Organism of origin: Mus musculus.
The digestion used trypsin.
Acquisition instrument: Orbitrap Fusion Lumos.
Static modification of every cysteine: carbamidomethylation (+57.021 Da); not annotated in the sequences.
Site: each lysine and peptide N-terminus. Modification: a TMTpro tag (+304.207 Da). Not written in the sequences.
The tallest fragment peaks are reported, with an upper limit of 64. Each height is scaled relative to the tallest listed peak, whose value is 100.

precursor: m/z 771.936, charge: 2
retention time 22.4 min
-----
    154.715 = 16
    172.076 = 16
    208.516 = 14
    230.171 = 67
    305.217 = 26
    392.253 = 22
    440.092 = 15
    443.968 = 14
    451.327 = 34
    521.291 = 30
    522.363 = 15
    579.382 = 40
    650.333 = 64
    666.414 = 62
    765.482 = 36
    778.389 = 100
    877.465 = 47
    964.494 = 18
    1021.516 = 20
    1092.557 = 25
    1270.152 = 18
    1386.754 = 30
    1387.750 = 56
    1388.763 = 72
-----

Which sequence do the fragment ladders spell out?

Precursor record: m/z 771.936 | charge 2+ | neutral mass 1541.857 Da.

y ladder as read from the C-terminus, with water plus a proton (19.018) as the base:
y1 451.327: +432.309 = K(+304.21)
y2 522.363: +71.036 = A
y3 579.382: +57.019 = G
y4 666.414: +87.032 = S
y5 765.482: +99.068 = V
Last y ion to MH+: 777.38 = a stretch that the mass alone does not identify

b series read N-terminus first; origin at a proton (1.007):
b1 392.253: +391.246 = S with the terminal +304.21
b2 521.291: +129.038 = E
b3 650.333: +129.042 = E
b4 778.389: +128.056 = Q
b5 877.465: +99.076 = V
b6 964.494: +87.029 = S
b7 1021.516: +57.022 = G
b8 1092.557: +71.041 = A
Delta (MH+ - H2O - last b): 432.30 = K(+304.21)

The assignment is SEEQVSGAK, and calculation gives its mass as 1541.855 Da.

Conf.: 99%
Assigned peaks: 305.217 -> tag ion | 392.253 -> b1 | 451.327 -> y1 | 521.291 -> b2 | 522.363 -> y2 | 579.382 -> y3 | 650.333 -> b3 | 666.414 -> y4 | 765.482 -> y5 | 778.389 -> b4 | 877.465 -> b5 | 964.494 -> b6 | 1021.516 -> b7 | 1092.557 -> b8